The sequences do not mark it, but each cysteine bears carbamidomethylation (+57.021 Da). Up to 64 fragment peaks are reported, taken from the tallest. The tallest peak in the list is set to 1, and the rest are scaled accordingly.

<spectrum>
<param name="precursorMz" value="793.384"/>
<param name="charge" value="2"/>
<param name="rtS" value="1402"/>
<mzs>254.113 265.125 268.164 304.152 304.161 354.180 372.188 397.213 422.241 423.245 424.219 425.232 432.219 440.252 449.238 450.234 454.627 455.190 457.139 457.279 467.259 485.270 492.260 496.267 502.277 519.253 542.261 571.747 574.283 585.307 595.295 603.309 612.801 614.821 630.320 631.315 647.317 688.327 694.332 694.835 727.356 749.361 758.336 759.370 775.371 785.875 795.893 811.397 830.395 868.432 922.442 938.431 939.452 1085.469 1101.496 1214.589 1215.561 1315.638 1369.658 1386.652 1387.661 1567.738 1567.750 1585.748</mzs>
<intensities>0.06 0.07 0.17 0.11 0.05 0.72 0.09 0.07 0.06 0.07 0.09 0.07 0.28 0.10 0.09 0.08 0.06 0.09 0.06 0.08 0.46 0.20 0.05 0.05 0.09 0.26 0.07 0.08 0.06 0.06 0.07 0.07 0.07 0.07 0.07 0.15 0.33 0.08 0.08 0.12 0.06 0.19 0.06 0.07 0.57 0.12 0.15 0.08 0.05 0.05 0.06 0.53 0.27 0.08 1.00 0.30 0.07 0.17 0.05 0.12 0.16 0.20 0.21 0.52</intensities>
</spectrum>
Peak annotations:
304.161,y2 +ER
432.219,y3 +Q
519.253,y4 +S
647.317,y5 +Q
775.371,y6 +Q
938.431,y7 +Y
1101.496,y8 +Y
1214.589,y9 +L
1315.638,y10 +T
1386.652,y11 +A
372.188,b4
485.270,b5 +L
811.397,b7 +YY
939.452,b8 +Q
758.336,y6-NH3
1369.658,y11-NH3
749.361,y12-NH3 2+
254.113,b3-NH3
354.180,b4-H2O
467.259,b5-H2O
630.320,b6-H2O
631.315,b6-NH3
922.442,b8-NH3
457.279,a5
449.238,int. ATLY
455.190,int. YYQ
1387.661,y11 iso1
Likeliest peptide: AQATLYYQQSQER
Reliability: high
Mods: none
Chemical formula: C68H104N20O24
Calculated monoisotopic mass: 1584.7532 Da
Share of listed intensity explained: 64%
Bond coverage: 10 of 12
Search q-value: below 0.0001
Source protein: Cobalt-zinc-cadmium resistance protein czcC (CCNA_02471, A0A0H3CAK6)
Protein positions: 92-104
Precursor neutral mass: 1584.753 Da

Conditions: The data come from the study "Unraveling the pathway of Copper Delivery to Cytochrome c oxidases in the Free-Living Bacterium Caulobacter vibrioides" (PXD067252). Biological source: Caulobacter vibrioides NA1000. Conditions of this sample: strain: NA1000; material: whole cells. The peptides result from digestion with trypsin. The mass spectrometer used for acquisition was timsTOF Pro.